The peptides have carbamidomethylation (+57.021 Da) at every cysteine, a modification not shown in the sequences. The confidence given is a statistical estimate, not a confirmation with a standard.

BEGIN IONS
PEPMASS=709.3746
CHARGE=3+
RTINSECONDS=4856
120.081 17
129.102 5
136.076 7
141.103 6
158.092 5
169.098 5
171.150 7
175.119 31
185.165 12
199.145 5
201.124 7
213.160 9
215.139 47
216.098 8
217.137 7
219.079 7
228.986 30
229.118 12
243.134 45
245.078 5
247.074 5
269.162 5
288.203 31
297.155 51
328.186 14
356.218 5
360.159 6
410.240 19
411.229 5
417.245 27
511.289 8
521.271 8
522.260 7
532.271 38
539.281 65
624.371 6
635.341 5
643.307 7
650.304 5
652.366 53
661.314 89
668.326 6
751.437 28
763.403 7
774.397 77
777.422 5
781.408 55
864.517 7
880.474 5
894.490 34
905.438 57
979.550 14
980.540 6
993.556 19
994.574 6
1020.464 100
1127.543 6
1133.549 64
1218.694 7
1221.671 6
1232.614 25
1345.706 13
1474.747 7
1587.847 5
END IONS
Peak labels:
* 175.119 = y1
* 288.203 = y2
* 417.245 = y3
* 532.271 = y4
* 661.314 = y5
* 774.397 = y6
* 905.438 = y7
* 1020.464 = y8
* 1133.549 = y9
* 1232.614 = y10
* 1345.706 = y11
* 1474.747 = y12
* 243.134 = b2
* 539.281 = b5
* 652.366 = b6
* 781.408 = b7
* 894.490 = b8
* 993.556 = b9
* 1221.671 = b11
* 158.092 = y1-NH3
* 643.307 = y5-H2O
* 521.271 = b5-H2O
* 522.260 = b5-NH3
* 635.341 = b6-NH3
* 763.403 = b7-H2O
* 215.139 = a2
* 511.289 = a5
* 624.371 = a6
* 141.103 = internal PA-CO
* 169.098 = internal PA
* 185.165 = internal IV-CO
* 201.124 = internal LD-CO
* 213.160 = internal IV
* 219.079 = internal DM-CO
* 229.118 = internal LD
* 245.078 = internal ED
* 247.074 = internal DM
* 297.155 = internal PAQ
* 328.186 = internal VLD
* 356.218 = internal LEI
* 360.159 = internal LDM
* 410.240 = internal PAQL
ID: IEPAQLEIVLDMLEDELR
Reliability: 99%
Other possibilities: none
Formula: C93H156N22O32S | Theoretical neutral mass: 2125.0977 Da | Cleavages seen: 14 of 17 | Measured neutral mass: 2125.102 Da | Residues whose order the peaks leave open: I1-E2, P3-Q5

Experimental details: Peptides were produced with trypsin as the protease. The instrument in this experiment was Orbitrap Exploris 480; ions were fragmented by HCD.